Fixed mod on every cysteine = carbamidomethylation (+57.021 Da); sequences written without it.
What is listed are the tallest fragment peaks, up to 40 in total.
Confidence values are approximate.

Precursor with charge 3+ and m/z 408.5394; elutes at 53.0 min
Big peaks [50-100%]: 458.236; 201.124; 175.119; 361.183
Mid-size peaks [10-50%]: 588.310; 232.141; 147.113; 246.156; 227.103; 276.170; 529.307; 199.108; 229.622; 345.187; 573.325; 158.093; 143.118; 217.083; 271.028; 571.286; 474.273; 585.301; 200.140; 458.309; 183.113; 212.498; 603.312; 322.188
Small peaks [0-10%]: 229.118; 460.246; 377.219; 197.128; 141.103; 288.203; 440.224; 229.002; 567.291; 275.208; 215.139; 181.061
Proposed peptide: FKTPEYPEGR (0.99)
Modifications: none; Elemental formula: C56H82N14O17; Calculated monoisotopic mass: 1222.5982 Da; Error: -1.5 ppm; Matched intensity: 46%; Precursor neutral mass: 1222.596 Da; Order not fixed by the main ion series: F1-K2
Fragment annotation: y(1)-NH3 158.093 | y(1) 175.119 | internal TP 199.108 | internal PE 227.103 | y(4)++ 229.622 | y(2) 232.141 | b(2) 276.170 | y(3) 361.183 | b(3) 377.219 | y(4)-H2O 440.224 | y(4) 458.236 | b(4) 474.273 | b(5)-H2O 585.301 | b(5) 603.312

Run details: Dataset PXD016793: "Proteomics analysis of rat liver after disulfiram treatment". The biological source of the sample is Rattus norvegicus. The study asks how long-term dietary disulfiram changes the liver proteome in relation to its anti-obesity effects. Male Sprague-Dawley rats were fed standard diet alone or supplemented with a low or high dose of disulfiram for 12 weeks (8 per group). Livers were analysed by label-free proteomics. Conditions of this sample: strain: Sprague-Dawley; material: liver; treatment: none (standard diet alone); dose: 0 mg/kg body weight; medium: standard diet; time: 12 weeks. Proteolytic enzyme: trypsin. How were the spectra acquired? On Q Exactive, using HCD.